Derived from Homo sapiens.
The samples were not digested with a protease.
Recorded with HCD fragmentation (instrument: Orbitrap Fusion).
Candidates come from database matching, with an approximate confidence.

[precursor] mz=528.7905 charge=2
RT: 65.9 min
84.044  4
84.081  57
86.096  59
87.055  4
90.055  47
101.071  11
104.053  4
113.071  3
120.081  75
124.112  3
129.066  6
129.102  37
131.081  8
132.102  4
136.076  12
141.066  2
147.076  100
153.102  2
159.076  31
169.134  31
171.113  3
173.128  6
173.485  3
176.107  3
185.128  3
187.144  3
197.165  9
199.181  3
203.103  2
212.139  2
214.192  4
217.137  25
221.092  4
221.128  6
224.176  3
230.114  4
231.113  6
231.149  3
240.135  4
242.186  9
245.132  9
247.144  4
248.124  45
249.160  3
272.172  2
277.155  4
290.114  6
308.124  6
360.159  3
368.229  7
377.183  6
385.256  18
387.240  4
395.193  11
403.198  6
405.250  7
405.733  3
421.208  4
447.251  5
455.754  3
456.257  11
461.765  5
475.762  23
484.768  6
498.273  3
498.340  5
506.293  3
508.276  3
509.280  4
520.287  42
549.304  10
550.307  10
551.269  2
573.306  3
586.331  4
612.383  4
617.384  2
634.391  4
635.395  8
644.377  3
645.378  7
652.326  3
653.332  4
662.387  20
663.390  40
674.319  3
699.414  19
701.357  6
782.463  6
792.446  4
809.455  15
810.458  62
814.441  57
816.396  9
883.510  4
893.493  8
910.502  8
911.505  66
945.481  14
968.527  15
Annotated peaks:
y1: 90.055
y2: 147.076
y3: 248.124
y4: 395.193
y5: 508.276
y7: 652.326
b2: 242.186
b3: 405.250
b5: 549.304
b6: 662.387
b7: 809.455
b8: 910.502
b8++: 455.754
y2-H2O: 129.066
y3-H2O: 230.114
y4-H2O: 377.183
b2-H2O: 224.176
b3-H2O: 387.240
b6-H2O: 644.377
a2: 214.192
a6: 634.391
internal TG-CO: 131.081
internal TG-H2O: 141.066
internal TG: 159.076
internal YG: 221.092
internal LY-CO: 249.160
internal LY: 277.155
internal YGS-H2O: 290.114
internal YGS: 308.124
internal LYGS: 421.208
Imm-K-NH3: 84.081
Imm-L/I: 86.096
Imm-F: 120.081
Imm-Y: 136.076
Proposed peptide: KLYGSIFTGA (0.99)
PTMs: none | Elemental formula: C50H77N11O14 | Intensity explained: 45% | Bond coverage: 7 of 9 | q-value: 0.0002 | Protein match: Teashirt homolog 3 (TSHZ3, Q63HK5) | Residues: 202-211 | Species: Homo sapiens | Neutral mass: 1055.566 Da
Looks chimeric with: LMDSNLPRL, charge 2, m/z 529.79; its peaks: y1 132.102, b2 245.132, b3 360.159, y3 385.256, y4 498.340, y5 612.383, b6 674.319, y6 699.414, y7 814.441, y8 945.481